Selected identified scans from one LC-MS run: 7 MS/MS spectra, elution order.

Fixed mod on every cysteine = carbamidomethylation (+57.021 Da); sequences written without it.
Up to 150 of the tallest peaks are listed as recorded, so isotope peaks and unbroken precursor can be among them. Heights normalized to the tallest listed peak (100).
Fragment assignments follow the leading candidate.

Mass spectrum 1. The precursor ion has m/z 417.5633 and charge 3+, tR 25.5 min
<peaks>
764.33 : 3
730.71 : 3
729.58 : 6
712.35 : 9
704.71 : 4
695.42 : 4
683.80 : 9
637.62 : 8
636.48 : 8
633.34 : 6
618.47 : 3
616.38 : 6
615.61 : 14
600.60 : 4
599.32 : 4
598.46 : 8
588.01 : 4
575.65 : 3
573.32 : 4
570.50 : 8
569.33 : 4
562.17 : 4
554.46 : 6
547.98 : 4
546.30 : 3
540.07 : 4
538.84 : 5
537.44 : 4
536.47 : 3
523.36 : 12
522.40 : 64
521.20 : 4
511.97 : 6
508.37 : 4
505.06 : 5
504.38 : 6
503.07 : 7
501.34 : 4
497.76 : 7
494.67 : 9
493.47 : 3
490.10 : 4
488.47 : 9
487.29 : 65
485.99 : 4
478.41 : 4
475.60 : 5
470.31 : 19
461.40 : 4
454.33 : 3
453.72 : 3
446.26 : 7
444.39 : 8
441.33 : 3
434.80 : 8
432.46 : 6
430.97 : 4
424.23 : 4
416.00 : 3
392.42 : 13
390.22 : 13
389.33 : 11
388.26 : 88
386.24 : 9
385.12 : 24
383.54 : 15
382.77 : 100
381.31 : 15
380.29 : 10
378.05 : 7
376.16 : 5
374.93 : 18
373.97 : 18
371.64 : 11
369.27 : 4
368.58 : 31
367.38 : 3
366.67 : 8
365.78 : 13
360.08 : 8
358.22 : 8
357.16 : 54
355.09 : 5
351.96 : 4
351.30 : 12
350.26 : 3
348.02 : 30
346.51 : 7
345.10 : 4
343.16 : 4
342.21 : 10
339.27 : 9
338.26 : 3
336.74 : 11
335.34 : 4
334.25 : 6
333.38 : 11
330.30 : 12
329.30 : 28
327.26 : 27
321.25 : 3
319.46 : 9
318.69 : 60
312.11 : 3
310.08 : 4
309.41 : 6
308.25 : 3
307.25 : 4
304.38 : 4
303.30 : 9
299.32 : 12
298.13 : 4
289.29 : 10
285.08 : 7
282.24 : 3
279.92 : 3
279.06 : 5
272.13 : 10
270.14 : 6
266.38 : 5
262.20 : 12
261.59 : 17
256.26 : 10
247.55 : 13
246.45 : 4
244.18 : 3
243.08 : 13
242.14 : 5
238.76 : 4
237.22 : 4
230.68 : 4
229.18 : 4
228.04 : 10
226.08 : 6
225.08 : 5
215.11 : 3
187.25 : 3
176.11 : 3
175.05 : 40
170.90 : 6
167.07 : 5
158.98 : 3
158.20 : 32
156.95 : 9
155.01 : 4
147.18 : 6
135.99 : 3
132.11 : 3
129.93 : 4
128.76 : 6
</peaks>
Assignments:
y1 175.05
b2 256.26
y2-NH3 272.13
y2 289.29
b5++ 318.69
a3 357.16
b6++ 382.77
b3 385.12
b3 isotope 386.24
y3 388.26
y3 isotope 389.33
y4-NH3 470.31
y4 487.29
y4 isotope 488.47
b4 522.40
b4 isotope 523.36
b5 636.48
Match: RVEHNQVVNR (prob. 99%)
PTMs: none
From protein: Thymopoietin (TMPO, F1MSQ9)
Species: Bos taurus

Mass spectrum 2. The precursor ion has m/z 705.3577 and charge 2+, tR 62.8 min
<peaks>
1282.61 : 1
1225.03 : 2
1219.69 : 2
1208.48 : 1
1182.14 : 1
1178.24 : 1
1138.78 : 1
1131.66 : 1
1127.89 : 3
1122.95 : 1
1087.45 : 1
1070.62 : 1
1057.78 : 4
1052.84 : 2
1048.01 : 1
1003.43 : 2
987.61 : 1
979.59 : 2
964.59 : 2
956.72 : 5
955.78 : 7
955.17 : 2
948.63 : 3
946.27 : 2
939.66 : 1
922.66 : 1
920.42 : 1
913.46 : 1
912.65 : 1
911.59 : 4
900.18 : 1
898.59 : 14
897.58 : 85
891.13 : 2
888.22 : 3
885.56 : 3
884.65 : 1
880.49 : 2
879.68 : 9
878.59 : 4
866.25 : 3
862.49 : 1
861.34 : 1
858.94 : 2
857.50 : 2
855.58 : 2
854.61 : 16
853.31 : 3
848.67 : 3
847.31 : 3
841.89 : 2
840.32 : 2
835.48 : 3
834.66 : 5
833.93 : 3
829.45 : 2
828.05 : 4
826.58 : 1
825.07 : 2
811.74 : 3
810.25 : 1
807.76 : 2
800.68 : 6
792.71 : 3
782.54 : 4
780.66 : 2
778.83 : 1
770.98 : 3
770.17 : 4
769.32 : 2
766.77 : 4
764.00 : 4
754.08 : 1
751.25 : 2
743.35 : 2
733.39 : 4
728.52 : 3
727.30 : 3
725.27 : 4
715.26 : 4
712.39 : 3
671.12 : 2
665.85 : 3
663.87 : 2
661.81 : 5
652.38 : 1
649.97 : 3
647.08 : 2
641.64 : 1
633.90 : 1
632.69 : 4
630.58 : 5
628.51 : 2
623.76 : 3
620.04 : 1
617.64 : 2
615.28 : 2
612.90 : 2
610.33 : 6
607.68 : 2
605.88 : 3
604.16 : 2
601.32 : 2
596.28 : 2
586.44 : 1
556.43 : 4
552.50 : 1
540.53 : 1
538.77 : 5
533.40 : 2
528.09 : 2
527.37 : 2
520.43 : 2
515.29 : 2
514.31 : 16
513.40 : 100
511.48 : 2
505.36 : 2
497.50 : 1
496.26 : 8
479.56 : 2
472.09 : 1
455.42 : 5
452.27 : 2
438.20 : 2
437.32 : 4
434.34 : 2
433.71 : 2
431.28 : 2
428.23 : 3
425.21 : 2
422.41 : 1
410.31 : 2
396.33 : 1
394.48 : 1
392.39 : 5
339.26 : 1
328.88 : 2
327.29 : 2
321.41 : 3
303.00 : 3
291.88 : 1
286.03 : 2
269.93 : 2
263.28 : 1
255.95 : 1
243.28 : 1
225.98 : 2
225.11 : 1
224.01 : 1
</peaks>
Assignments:
b5-H2O 437.32
b5 455.42
y4 513.40
y4 isotope 514.31
b6 556.43
b8 782.54
y7 854.61
y7 isotope 855.58
b9-H2O 879.68
b9 897.58
b9 isotope 898.59
Match: KGPGDTPEDPLQR (prob. 99%)
PTMs: none

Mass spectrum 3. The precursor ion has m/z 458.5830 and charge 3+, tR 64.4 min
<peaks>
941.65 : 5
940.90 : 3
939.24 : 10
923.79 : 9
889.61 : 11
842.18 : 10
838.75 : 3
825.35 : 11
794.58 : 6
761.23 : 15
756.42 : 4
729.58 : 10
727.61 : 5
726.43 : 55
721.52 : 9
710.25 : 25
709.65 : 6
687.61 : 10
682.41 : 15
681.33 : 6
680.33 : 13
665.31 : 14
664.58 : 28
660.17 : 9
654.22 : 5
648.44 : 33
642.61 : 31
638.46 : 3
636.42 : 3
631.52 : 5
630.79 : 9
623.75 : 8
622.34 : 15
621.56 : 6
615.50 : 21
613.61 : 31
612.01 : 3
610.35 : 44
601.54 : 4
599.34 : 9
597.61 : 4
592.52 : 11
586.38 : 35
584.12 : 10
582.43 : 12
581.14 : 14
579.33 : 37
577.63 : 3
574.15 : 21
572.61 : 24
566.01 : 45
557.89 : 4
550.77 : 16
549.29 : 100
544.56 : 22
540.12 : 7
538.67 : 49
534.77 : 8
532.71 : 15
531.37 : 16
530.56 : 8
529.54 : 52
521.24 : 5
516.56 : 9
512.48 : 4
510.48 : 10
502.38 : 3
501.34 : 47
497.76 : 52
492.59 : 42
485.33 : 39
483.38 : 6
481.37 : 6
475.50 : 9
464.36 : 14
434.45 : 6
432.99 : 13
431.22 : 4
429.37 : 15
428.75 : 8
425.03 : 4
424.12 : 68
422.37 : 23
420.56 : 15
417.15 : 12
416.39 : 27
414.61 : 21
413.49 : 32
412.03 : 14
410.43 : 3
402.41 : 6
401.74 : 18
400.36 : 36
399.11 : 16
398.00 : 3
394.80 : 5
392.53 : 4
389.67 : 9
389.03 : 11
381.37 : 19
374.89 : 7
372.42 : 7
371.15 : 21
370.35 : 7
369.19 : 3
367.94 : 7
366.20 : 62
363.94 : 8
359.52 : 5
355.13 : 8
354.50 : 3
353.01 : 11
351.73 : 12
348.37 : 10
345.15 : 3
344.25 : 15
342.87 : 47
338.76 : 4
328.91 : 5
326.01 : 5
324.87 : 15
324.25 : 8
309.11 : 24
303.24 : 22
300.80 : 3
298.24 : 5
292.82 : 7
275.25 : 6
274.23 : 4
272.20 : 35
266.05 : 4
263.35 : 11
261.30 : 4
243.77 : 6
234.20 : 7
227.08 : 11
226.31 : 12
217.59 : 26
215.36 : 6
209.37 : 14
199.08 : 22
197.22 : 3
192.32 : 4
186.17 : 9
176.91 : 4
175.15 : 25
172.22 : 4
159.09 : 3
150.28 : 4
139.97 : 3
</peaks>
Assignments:
y1 175.15
b2-NH3 197.22
y2 303.24
y5++ 324.87
b3 370.35
y6++ 381.37
b7++ 413.49
b4 485.33
y4-H2O 531.37
y4 549.29
y9++ 581.14
y5 648.44
b6 726.43
b6 isotope 727.61
y7 889.61
Match: NVRDQLVDMKR (prob. 99%)
PTMs: none
From protein: Fibrinogen alpha chain (FGA, P02672)
Species: Bos taurus

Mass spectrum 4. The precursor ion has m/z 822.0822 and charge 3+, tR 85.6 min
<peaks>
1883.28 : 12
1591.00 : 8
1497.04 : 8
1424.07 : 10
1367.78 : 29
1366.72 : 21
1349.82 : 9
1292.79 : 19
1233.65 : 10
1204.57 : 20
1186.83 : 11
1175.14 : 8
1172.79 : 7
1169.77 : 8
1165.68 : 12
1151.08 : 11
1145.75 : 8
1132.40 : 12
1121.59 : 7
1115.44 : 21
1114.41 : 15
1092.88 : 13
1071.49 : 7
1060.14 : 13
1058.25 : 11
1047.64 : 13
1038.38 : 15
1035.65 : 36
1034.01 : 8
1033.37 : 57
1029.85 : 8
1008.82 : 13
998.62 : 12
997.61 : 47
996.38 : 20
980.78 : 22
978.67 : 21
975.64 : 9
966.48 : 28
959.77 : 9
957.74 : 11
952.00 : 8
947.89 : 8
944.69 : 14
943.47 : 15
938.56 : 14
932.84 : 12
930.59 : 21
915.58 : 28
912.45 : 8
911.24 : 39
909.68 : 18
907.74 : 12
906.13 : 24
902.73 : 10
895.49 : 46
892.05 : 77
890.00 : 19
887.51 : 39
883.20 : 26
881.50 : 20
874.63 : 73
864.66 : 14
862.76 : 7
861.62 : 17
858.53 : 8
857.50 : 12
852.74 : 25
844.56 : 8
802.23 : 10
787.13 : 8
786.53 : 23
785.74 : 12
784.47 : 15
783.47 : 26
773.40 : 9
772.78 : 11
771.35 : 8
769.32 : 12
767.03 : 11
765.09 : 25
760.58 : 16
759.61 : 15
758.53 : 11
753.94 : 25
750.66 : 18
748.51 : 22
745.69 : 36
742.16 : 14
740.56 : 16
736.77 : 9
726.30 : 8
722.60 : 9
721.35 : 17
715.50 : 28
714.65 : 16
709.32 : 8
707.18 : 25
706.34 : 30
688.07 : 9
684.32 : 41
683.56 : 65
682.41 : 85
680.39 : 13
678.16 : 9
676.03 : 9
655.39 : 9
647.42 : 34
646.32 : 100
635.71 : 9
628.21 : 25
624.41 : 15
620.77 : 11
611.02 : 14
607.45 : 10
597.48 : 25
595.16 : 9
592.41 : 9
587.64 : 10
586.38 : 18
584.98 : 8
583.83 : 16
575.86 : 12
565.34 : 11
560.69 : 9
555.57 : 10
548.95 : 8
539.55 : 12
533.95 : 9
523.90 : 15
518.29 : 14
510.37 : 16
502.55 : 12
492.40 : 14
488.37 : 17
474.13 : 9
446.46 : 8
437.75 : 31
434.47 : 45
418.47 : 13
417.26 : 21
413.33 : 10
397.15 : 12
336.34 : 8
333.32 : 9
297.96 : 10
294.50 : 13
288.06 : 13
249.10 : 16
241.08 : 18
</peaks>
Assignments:
y4 417.26
y8++ 437.75
b6-H2O 565.34
y6 646.32
y6 isotope 647.42
b7 682.41
y14++ 715.50
b15++ 745.69
b17++ 844.56
y8 874.63
y17++ 892.05
y9 975.64
b10 or y20++ 1035.65
b23++ 1145.75
b16 1591.00
Match: LPSPTSVPQQPASQATPMTQGQGR (prob. 90%)
PTMs: none
From protein: Synapsin-1 (SYN1, P17599)
Species: Bos taurus

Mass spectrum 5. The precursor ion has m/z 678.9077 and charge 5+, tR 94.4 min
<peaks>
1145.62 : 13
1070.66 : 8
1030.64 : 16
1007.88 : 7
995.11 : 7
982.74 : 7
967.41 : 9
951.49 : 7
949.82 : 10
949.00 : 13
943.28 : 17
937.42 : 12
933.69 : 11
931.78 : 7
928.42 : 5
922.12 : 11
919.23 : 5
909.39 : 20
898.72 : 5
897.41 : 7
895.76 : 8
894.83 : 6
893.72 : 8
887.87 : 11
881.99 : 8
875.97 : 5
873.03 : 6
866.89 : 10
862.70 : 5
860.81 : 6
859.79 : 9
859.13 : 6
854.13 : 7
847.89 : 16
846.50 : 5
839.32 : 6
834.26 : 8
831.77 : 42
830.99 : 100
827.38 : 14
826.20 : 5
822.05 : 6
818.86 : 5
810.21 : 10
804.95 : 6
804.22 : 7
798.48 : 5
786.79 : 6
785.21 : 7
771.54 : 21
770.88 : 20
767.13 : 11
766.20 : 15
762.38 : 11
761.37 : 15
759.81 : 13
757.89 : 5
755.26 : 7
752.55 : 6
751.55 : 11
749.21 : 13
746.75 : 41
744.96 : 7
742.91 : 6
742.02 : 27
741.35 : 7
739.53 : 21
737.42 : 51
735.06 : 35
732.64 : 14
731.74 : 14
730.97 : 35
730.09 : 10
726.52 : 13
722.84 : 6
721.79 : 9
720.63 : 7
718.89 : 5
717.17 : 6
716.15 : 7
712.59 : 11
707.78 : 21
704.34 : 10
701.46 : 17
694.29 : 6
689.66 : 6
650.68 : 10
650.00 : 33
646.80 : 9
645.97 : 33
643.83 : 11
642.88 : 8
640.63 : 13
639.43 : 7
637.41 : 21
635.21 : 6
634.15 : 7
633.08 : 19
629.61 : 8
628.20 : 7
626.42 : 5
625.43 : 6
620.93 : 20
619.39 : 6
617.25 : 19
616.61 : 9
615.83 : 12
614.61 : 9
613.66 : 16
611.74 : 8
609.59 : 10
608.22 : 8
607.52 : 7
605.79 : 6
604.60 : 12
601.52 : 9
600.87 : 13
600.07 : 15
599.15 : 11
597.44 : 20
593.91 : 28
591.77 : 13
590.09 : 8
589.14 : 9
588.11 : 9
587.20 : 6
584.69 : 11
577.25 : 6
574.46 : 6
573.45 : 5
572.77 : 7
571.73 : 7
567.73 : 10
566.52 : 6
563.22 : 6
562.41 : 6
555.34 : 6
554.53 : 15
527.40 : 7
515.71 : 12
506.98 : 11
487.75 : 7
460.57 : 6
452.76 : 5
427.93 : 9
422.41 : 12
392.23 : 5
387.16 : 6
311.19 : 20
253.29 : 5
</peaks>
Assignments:
b2 253.29
y2 311.19
b7++ 427.93
y11++ 645.97
b14++ 847.89
b8 967.41
Match: HDLGHFM(+15.99)LHCLTTDKYDGHTTYPSHVYE (prob. 98%)
PTMs: oxidation on M7
From protein: Flavin reductase (NADPH) (BLVRB, P52556)
Species: Bos taurus

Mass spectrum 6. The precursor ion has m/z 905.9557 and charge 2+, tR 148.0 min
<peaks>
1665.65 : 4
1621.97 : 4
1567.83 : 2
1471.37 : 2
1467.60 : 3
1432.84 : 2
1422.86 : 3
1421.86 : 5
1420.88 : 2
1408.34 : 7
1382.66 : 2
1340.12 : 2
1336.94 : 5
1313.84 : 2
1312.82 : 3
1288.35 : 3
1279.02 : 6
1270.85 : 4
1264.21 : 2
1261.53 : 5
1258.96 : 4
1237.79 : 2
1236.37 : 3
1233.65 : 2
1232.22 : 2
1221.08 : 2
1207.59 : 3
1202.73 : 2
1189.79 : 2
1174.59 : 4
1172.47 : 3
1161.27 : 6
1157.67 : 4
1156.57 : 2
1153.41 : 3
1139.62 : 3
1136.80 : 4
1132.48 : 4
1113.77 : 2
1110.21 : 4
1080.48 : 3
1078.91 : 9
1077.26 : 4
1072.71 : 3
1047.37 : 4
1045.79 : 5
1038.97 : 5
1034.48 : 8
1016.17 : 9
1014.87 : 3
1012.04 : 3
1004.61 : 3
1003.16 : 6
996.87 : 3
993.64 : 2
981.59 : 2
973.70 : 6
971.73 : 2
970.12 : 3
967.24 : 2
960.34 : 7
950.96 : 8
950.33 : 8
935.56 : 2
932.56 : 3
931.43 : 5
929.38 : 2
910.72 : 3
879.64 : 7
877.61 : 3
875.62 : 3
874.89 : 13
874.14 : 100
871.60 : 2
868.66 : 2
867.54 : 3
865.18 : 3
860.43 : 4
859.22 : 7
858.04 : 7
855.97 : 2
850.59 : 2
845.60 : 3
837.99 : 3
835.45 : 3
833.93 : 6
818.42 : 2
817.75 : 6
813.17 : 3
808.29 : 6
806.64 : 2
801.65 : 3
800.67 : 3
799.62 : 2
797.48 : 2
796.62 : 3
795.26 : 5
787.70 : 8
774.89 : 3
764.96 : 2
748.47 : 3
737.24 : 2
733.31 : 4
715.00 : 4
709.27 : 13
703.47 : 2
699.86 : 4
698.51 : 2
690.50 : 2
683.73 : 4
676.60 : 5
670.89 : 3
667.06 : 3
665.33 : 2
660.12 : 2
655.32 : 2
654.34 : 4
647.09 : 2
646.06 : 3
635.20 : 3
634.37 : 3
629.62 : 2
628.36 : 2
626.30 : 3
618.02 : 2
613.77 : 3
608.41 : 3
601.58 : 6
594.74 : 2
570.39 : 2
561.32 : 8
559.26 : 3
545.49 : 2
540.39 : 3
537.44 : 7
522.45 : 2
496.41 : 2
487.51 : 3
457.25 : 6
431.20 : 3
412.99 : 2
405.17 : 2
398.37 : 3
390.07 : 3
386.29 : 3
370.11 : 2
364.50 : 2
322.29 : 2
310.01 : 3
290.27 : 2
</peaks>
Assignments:
b3-H2O 386.29
b4-H2O 457.25
y4 537.44
y5 608.41
y6 709.27
b6 733.31
y8 879.64
y10 1078.91
y11 1207.59
b13 1421.86
b13 isotope 1422.86
y15 1621.97
Match: (+42.01)-M(+15.99)LTAEEKAAVTAFWGK (prob. 99%)
PTMs: acetylation on the N-terminus and oxidation on M1
From protein: Hemoglobin subunit beta (HBB, P02070)
Species: Bos taurus

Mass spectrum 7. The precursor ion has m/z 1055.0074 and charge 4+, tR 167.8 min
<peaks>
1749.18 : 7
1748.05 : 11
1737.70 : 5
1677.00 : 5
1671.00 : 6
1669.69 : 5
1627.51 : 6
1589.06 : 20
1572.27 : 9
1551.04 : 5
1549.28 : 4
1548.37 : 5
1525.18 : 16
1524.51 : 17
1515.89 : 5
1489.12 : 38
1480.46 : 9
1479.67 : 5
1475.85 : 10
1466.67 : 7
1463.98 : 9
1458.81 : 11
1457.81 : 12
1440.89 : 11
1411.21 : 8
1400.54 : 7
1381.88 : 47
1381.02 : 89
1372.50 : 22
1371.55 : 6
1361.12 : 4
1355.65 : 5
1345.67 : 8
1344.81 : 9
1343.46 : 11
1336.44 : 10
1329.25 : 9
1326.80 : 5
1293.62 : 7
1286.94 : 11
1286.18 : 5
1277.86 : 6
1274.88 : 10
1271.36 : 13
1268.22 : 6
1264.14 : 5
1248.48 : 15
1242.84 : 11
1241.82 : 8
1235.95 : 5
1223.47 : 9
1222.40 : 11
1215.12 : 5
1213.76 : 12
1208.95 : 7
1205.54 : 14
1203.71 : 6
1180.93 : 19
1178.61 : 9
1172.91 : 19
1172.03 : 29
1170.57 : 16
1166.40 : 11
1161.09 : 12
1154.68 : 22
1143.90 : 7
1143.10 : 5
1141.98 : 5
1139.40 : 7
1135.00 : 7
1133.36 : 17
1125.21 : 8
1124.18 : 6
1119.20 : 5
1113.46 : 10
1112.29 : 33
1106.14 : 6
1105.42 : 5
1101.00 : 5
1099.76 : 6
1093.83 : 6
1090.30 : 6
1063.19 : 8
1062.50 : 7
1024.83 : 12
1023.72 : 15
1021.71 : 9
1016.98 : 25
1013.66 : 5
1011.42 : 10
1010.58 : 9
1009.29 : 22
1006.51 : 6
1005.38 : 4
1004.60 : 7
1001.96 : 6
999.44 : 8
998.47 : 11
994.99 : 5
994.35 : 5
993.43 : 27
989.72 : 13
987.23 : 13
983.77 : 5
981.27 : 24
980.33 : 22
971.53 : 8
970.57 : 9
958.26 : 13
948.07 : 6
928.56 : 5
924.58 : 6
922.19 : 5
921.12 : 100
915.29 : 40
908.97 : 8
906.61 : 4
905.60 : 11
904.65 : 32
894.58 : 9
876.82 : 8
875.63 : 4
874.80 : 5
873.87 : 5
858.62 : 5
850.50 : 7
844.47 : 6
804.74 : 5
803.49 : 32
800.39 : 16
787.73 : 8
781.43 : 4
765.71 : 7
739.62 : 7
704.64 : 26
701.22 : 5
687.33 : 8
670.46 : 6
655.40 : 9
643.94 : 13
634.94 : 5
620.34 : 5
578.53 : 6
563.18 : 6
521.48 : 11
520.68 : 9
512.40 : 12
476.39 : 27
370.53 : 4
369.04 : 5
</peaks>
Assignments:
y4 476.39
y9++ 521.48
b6 687.33
y6 704.64
b7 800.39
y7 803.49
y8 904.65
y8 isotope 905.60
y24+++ 921.12
b8 928.56
y17++ 981.27
y9-H2O 1023.72
y9-H2O isotope 1024.83
y19++ 1112.29
y10-H2O 1154.68
b10 1170.57
y20++ 1180.93
a11 1213.76
b11 1241.82
b23++ 1271.36
y22++ 1274.88
y24++ 1381.02
b13 1457.81
b13 isotope 1458.81
y26++ 1489.12
y27++ 1524.51
b28++ 1589.06
y14 1677.00
y15 1748.05
y15 isotope 1749.18
Match: NADEKELQEIASEPDSTHVYNVAEFDLMHTVVESLTR (prob. 99%)
PTMs: none
From protein: Collagen alpha-1(XIV) chain (COL14A1, E1BA17)
Species: Bos taurus

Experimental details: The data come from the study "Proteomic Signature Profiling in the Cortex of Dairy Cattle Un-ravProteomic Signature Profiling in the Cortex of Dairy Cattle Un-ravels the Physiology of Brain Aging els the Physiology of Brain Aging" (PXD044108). Sample origin: Bos taurus. Sample conditions: material: brain cortex; health: healthy; treatment: aged (16-24 years). The digest was prepared with trypsin. Acquisition details: instrument LTQ Orbitrap, fragmentation CID. Low-resolution MS/MS; allow 0.5 m/z on fragment masses.